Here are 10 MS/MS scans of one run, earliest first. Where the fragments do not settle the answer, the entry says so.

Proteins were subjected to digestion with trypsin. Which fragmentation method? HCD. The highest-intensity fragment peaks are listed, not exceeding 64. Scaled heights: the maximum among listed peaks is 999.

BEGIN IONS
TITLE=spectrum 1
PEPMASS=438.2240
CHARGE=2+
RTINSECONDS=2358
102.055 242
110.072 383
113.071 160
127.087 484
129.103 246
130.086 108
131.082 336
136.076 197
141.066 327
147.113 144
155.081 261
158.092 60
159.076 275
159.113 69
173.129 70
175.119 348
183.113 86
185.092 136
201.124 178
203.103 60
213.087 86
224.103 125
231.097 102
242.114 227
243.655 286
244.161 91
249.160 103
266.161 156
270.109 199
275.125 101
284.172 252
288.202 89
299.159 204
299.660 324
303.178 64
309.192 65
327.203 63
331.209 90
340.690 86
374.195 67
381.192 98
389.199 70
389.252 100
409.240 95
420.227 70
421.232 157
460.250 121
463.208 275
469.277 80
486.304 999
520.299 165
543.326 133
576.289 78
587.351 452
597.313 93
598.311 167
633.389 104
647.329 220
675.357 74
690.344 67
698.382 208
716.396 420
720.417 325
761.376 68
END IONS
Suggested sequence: EVAIC[+57.0215]GAR, 85%
Labelled peaks: 175.119 [y1], 463.208 [y4], 102.055 [a1], 647.329 [y6], 201.124 [a2], 576.289 [y5], 303.178 [y3], 158.092 [y1-17]

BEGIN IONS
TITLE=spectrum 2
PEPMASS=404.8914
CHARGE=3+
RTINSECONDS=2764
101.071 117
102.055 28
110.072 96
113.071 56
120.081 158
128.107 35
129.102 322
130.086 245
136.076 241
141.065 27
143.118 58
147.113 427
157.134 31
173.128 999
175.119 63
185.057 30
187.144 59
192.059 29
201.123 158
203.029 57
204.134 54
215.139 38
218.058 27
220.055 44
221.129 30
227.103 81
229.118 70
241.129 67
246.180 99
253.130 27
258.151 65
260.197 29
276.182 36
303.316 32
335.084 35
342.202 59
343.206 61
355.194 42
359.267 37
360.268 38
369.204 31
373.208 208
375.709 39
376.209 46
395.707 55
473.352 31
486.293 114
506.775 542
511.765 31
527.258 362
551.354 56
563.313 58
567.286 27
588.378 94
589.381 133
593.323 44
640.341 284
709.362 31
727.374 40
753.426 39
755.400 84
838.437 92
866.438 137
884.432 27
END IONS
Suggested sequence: SLTRPGDLPEK, 99%
Labelled peaks: 173.128 [a2], 506.775 [y9(2+)], 147.113 [y1], 129.102 [y1-18], 130.086 [y1-17], 373.208 [y3], 201.123 [b2], 486.293 [y4], 755.400 [y7], 227.103 [internal-PE], 229.118 [internal-DL], 187.144 [internal-LT-28], 563.313 [y10(2+)], 355.194 [y3-18], 727.374 [b7], 215.139 [internal-LT], 709.362 [b7-18], 221.129 [b4-17(2+)], 102.055 [Imm-E]

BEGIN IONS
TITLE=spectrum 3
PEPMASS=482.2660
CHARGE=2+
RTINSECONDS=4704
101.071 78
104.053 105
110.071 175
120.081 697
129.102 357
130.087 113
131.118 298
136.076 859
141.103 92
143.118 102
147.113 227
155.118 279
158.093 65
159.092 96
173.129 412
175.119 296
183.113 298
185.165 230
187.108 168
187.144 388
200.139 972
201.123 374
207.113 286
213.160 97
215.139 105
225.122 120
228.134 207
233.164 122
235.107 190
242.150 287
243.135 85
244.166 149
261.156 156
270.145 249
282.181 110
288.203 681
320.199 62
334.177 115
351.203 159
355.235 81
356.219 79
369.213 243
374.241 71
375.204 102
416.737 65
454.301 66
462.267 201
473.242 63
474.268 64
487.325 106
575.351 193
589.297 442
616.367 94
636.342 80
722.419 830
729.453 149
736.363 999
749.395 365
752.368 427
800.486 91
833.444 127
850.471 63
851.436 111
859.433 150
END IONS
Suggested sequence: TIFQDALR, 45%; or TLC[+57.0215]KSLNK, 15%
Different peptides fit this precursor.
Labelled peaks (top candidate): 120.081 [Imm-F], 288.203 [y2], 187.144 [a2], 749.395 [y6], 175.119 [y1], 215.139 [b2], 375.204 [y6(2+)], 101.071 [Imm-Q], 158.093 [y1-17], 474.268 [y4], 473.242 [b4-17]

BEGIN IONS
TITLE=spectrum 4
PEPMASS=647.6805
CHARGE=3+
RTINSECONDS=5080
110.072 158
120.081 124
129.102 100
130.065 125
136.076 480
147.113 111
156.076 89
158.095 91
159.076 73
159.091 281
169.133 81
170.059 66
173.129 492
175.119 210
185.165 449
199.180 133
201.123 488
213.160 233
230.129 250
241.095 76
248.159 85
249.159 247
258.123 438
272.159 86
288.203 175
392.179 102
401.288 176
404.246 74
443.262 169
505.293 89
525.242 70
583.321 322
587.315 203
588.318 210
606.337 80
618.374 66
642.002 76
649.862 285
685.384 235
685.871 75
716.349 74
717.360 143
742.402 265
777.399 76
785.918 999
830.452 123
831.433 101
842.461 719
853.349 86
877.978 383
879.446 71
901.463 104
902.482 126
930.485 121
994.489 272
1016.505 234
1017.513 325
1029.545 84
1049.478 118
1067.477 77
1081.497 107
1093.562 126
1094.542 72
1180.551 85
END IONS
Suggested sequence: WAISNASSGGLQRPDIIR, 99%
Labelled peaks: 785.918 [y15(2+)], 842.461 [y16(2+)], 258.123 [b2], 877.978 [y17(2+)], 649.862 [y12(2+)], 159.091 [Imm-W], 742.402 [y14(2+)], 230.129 [a2], 685.384 [y13(2+)], 175.119 [y1], 401.288 [y3], 288.203 [y2], 272.159 [internal-AIS], 777.399 [y15-17(2+)], 642.002 [precursor-17(3+)]

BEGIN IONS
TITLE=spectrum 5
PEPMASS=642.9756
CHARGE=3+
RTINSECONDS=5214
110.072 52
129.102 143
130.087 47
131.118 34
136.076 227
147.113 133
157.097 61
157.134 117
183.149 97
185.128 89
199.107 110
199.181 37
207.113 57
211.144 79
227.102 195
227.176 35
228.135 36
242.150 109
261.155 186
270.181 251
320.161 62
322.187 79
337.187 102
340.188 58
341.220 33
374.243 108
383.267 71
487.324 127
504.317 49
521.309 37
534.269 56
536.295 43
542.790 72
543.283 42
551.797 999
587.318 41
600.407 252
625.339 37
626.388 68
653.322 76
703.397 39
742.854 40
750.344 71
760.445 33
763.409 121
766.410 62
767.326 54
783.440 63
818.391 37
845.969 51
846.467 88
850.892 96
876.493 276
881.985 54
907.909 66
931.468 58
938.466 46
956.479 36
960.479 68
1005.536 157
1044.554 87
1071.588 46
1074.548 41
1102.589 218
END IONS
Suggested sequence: KEN[+0.9840]GSSYISPLSEPDFR, 55%
Labelled peaks: 136.076 [Imm-Y], 322.187 [y2], 653.322 [y11-18(2+)], 750.344 [y6], 960.479 [y8], 534.269 [y4], 767.326 [b7]

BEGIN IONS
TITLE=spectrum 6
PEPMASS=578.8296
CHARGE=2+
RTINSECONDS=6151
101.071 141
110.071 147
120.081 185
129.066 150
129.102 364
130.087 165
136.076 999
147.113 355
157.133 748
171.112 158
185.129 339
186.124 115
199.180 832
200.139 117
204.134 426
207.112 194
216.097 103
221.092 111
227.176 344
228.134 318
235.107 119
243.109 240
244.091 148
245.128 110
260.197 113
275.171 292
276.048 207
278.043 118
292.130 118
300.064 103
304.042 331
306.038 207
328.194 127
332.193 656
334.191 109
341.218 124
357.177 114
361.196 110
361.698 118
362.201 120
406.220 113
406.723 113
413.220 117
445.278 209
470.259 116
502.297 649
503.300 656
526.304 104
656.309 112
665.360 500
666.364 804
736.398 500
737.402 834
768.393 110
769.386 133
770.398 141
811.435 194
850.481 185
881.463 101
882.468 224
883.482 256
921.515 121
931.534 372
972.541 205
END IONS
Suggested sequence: AIGDIVDVLNK, 50%
Labelled peaks: 157.133 [a2], 129.102 [y1-18], 147.113 [y1], 185.129 [b2], 972.541 [y9], 130.087 [y1-17], 470.259 [b5], 357.177 [b4]

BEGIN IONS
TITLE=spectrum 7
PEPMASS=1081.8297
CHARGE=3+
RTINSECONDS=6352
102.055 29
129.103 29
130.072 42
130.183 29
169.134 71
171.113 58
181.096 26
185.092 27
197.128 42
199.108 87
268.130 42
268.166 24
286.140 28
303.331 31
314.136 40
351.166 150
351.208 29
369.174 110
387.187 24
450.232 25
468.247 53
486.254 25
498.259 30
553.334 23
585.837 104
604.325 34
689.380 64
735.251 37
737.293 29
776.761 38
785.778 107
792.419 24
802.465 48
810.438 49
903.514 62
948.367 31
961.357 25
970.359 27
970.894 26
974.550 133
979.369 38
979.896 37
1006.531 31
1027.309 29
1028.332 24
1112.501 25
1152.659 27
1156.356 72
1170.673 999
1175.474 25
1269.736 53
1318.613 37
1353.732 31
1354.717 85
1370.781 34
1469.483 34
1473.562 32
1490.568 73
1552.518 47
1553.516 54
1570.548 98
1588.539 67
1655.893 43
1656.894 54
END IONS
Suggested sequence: KGS[+79.9663]GEDDEEETETTPTSTVPVATIAQETLK, 75%
Labelled peaks: 1170.673 [y11], 974.550 [y9], 785.778 [b14-18(2+)], 585.837 [y11(2+)], 1570.548 [b14-18], 199.108 [internal-TP], 1490.568 [b14-98], 1156.356 [b10], 169.134 [internal-VP-28], 1588.539 [b14], 689.380 [y6], 903.514 [y8], 171.113 [internal-VA], 1656.894 [y16+i], 1269.736 [y12], 802.465 [y7], 1655.893 [y16], 197.128 [internal-VP], 268.130 [internal-PTS-18], 979.369 [b18-17(2+)], 735.251 [b13-18(2+)], 1370.781 [y13], 1469.483 [b13-18], 129.103 [y1-18], 102.055 [Imm-E], 1027.309 [b9], 286.140 [internal-PTS], 1152.659 [y11-18], 181.096 [internal-TP-18], 486.254 [internal-PTSTV], 268.166 [internal-PVA], 387.187 [internal-TPTS], 553.334 [internal-PVATIA]

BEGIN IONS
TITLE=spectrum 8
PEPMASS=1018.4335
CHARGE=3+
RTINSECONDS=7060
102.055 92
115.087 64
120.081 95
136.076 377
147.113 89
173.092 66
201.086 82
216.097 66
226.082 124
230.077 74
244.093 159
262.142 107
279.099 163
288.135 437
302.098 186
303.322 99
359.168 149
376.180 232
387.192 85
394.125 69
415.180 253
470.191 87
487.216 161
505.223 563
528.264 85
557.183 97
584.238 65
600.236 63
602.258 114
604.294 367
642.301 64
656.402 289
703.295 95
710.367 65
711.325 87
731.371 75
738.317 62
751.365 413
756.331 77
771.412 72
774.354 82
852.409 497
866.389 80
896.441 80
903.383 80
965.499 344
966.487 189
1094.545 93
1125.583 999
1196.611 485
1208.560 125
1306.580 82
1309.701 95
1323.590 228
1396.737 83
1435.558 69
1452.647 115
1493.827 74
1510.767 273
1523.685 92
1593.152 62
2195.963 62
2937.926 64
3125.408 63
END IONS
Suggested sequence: ENPW[+3.9949]ATAEYDYDAAEDNELTFVENDK, 85%
Labelled peaks: 505.223 [y4], 852.409 [y7], 288.135 [internal-PW[+3.9949]], 751.365 [y6], 136.076 [Imm-Y], 604.294 [y5], 965.499 [y8], 376.180 [y3], 1323.590 [y11], 279.099 [internal-YD], 487.216 [y4-18], 244.093 [b2], 359.168 [internal-PW[+3.9949]A], 1208.560 [y10], 226.082 [b2-18], 1452.647 [y12], 602.258 [b5], 262.142 [y2], 120.081 [Imm-F], 703.295 [b6], 1094.545 [y9], 102.055 [a1], 1523.685 [y13], 147.113 [y1], 1306.580 [y11-17], 774.354 [b7], 201.086 [internal-AE], 903.383 [b8], 756.331 [b7-18], 230.077 [internal-DN], 394.125 [internal-DYD], 173.092 [internal-AT], 216.097 [a2], 584.238 [b5-18]

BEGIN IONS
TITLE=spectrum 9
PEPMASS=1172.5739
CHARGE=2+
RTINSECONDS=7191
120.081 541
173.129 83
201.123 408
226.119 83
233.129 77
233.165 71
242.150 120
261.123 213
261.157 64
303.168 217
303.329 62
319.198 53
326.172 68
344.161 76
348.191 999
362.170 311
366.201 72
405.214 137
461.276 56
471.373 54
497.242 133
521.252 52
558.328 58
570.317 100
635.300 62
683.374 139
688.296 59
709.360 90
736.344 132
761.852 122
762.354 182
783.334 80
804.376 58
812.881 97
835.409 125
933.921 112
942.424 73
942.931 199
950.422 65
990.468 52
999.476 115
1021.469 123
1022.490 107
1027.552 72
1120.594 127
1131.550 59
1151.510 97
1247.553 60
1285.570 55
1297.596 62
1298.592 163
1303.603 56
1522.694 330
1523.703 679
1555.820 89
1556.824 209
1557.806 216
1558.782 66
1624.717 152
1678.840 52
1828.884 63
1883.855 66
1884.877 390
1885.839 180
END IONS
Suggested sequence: SLFLPYTPQFEADVTNSDTAK, 99%
Labelled peaks: 348.191 [b3], 120.081 [Imm-F], 201.123 [b2], 1522.694 [y14], 362.170 [internal-PYT], 762.354 [y14(2+)+i], 736.344 [y7], 835.409 [y8], 1021.469 [y10], 761.852 [y14(2+)], 933.921 [y17-17(2+)], 173.129 [a2], 344.161 [internal-PYT-18], 942.424 [y17(2+)], 1883.855 [y17], 635.300 [y6], 1297.596 [y12], 688.296 [internal-PQFEAD], 558.328 [b5], 461.276 [b4], 319.198 [y3], 990.468 [y18-17(2+)], 521.252 [y5]

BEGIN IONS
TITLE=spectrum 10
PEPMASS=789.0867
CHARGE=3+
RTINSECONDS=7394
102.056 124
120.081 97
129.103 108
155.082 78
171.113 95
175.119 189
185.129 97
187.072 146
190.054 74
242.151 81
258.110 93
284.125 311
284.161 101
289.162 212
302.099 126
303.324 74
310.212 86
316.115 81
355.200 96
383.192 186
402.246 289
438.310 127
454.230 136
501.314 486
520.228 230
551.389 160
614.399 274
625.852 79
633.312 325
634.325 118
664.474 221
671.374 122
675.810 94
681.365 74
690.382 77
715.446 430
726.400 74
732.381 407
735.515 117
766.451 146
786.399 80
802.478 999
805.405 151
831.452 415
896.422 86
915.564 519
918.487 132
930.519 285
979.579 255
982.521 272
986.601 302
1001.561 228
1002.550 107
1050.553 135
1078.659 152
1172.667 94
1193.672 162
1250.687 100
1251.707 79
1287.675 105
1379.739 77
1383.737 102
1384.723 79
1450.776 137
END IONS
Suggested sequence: STLQQLDPVPGEVAVVVIC[+57.0215]NAR, 90%
Labelled peaks: 831.452 [y7], 732.381 [y6], 633.312 [y5], 284.125 [internal-PGE], 930.519 [y8], 982.521 [b9], 520.228 [y4], 1001.561 [y9], 175.119 [y1], 383.192 [internal-VPGE], 454.230 [internal-QLDP], 102.056 [Imm-E], 671.374 [b6], 1383.737 [y13], 284.161 [b3-18], 786.399 [b7], 726.400 [y20(3+)]